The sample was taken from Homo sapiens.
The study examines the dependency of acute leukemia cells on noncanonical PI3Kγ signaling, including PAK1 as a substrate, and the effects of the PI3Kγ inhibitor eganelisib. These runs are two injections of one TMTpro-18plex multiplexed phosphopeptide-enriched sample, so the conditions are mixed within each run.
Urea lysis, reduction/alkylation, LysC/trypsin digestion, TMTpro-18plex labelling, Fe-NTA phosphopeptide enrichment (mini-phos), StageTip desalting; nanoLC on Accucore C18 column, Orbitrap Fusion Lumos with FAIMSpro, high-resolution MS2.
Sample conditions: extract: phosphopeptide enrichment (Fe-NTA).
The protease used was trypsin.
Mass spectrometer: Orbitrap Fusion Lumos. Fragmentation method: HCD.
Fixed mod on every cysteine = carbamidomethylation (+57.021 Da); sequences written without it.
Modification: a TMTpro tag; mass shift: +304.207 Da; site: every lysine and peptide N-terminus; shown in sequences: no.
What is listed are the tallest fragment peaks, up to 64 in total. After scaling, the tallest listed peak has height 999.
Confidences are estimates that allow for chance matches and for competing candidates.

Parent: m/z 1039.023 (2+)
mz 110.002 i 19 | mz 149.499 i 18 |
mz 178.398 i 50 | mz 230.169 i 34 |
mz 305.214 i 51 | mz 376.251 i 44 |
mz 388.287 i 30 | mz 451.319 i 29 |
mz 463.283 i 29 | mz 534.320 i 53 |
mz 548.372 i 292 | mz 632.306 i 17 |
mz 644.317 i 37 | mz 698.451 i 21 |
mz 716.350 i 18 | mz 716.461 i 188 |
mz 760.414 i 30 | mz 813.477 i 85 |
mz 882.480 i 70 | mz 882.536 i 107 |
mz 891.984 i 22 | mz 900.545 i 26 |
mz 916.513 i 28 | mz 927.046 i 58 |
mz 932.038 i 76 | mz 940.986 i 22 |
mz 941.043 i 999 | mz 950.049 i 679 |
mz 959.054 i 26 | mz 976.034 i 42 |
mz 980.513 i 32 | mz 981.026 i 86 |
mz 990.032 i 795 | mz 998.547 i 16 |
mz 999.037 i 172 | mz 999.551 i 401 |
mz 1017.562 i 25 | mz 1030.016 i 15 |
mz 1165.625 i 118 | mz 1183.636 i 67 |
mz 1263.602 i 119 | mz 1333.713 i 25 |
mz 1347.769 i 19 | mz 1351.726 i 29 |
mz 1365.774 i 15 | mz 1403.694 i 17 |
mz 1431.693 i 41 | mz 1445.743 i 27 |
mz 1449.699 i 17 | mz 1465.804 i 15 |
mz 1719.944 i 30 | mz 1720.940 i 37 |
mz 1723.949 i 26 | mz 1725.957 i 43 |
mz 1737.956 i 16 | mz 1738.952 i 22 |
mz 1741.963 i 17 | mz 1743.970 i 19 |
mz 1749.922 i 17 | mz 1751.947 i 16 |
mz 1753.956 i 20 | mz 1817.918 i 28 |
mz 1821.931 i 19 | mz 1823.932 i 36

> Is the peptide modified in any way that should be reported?
Yes, modified as follows: phosphorylation on T7 and phosphorylation on S9.

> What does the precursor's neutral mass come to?
That works out to 2076.031 Da: (m/z − 1.00728) × 2.

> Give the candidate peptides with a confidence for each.
ASAPERT(ph)PS(ph)PAPK (high, 99%)

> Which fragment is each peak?
305.21 -> tag ion, 376.25 -> b1, 451.32 -> y1, 463.28 -> b2, 534.32 -> b3, 548.37 -> y2, 632.31 -> b9-H3PO4++, 698.45 -> y4-H2O, 716.35 -> b11-H3PO4++, 716.46 -> y4, 760.41 -> b5, 882.54 -> y6-H3PO4, 916.51 -> b6, 980.51 -> y6, 990.03 -> p-H3PO4++, 999.55 -> b7-H3PO4, 1030.02 -> p-H2O++, 1263.60 -> b9-H3PO4, 1431.69 -> b11-H3PO4, 1445.74 -> y10-H3PO4

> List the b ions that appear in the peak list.
b1, b2, b3, b5 and b6.

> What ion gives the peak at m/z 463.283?
For m/z 463.283, the assignment is b2: the first 2 residues (AS), charge 1+.